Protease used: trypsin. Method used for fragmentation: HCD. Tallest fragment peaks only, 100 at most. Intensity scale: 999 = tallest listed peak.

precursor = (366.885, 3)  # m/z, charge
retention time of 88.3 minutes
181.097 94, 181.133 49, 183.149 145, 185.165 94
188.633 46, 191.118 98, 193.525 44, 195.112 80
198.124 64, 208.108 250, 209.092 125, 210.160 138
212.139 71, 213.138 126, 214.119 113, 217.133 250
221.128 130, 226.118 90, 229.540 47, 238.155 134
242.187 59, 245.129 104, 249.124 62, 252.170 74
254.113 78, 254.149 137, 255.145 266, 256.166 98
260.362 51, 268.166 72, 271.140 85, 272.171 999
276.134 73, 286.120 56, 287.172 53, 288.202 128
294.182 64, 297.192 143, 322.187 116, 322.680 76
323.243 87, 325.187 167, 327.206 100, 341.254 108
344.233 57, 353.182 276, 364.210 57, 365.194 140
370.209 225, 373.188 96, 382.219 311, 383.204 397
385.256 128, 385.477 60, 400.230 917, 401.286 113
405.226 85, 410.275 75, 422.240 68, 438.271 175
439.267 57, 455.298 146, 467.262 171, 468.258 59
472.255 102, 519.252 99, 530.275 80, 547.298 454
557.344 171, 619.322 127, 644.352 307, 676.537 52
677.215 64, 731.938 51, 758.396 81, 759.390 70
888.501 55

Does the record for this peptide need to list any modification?
Negative.

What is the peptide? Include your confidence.
- IKVNPFQPR - high

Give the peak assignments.
272.171: y2 +PR; 400.230: y3 +Q; 547.298: y4 +F; 644.352: y5 +P; 322.680: y5^2; 758.396: y6 +N; 242.187: b2 +IK; 341.254: b3 +V; 455.298: b4 +N; 255.145: y2-NH3; 382.219: y3-H2O; 383.204: y3-NH3; 530.275: y4-NH3; 323.243: b3-H2O; 438.271: b4-NH3; 268.166: b5-NH3^2; 373.188: PFQ internal; 439.267: KVNP internal